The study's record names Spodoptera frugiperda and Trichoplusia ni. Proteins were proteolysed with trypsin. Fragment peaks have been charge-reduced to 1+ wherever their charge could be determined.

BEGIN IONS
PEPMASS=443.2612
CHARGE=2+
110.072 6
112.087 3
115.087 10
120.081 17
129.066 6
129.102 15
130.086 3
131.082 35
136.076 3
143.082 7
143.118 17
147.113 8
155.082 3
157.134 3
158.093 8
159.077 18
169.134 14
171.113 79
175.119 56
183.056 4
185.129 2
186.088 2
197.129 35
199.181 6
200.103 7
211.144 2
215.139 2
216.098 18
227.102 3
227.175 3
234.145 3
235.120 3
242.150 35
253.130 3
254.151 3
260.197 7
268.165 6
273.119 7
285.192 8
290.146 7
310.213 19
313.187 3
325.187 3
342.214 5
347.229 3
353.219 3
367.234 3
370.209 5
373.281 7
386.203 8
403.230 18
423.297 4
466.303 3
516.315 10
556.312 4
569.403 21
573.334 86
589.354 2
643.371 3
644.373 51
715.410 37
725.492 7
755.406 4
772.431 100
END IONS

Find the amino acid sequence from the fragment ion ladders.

The precursor, m/z 443.2612 with charge state 2+, has neutral mass 884.508 Da.

y series, C-terminal residue first, counted from water plus a proton (19.018):
y1 175.119: +156.101 = R
y2 290.146: +115.027 = D
y3 403.230: +113.084 = L/I
y4 516.315: +113.085 = L/I
y5 573.334: +57.019 = G
y6 644.373: +71.039 = A
y7 715.410: +71.037 = A
y8 772.431: +57.021 = G
How far from the last y ion to MH+? 113.08 = L/I

Beginning at a proton (1.007), read the b ions from the N-terminus:
b2 171.113: +170.106 = tentatively A + V, or G + L/I, order unknown
b3 242.150: +71.037 = A
b4 313.187: +71.037 = A
b5 370.209: +57.022 = G

Spectrum assigned to LGAAGLLDR (calc. 884.508 Da). The steps do not tell L from I, so the letters chosen there are not shown by the ladders.

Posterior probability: 99%
What each peak is: imm R-NH3 112.087, int(AA-CO) 115.087, int(GA) 129.066, int(AA) 143.082, a2 143.118, y1-NH3 158.093, b2 171.113, y1 175.119, int(LL-CO) 199.181, int(GAA) 200.103, int(LL) 227.175, b3 242.150, y2-NH3 273.119, a4 285.192, y2 290.146, b4 313.187, a5 342.214, b5 370.209, y3-NH3 386.203, y3 403.230, y4 516.315, y5-NH3 556.312, y5 573.334, y6 644.373, y7 715.410, y8-NH3 755.406, y8 772.431